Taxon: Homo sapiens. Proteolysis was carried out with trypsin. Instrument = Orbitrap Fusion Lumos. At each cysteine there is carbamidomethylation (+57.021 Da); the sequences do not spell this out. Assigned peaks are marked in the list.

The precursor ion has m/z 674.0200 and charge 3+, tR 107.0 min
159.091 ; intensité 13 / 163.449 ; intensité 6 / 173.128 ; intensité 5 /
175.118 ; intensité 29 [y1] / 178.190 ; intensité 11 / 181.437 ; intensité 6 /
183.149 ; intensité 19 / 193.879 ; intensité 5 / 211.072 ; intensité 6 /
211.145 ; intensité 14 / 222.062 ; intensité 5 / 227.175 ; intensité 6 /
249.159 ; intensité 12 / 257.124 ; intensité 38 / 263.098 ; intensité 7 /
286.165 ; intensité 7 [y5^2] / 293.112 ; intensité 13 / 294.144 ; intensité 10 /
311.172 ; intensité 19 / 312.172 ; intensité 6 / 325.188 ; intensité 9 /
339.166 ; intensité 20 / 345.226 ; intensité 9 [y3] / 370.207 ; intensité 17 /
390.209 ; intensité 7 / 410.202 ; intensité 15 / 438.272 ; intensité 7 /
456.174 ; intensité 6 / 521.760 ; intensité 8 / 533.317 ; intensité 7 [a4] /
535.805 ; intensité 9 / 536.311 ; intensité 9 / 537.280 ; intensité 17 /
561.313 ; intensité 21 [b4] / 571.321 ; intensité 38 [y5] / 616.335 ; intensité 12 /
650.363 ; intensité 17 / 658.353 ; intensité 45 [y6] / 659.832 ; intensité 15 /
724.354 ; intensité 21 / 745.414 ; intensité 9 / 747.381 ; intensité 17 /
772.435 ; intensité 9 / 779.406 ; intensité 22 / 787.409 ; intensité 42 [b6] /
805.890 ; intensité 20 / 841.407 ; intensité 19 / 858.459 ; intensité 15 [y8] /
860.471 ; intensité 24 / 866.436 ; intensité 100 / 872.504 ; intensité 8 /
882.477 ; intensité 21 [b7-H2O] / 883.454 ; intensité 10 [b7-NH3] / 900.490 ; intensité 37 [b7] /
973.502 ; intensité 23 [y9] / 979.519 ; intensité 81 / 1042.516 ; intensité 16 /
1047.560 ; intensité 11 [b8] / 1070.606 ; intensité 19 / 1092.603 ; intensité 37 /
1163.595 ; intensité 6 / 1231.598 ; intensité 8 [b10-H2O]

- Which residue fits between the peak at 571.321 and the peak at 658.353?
  For a gap of 87.032, the match is serine (S), with residue mass 87.032.

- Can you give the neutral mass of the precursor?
  With 1.00728 as the proton mass, (m/z − 1.00728) × 3 = 2019.038 Da.

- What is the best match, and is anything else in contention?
  RLQYPELFDSLSPEAVR
Assignment confidence: 0.99
Alternative assignments: n/a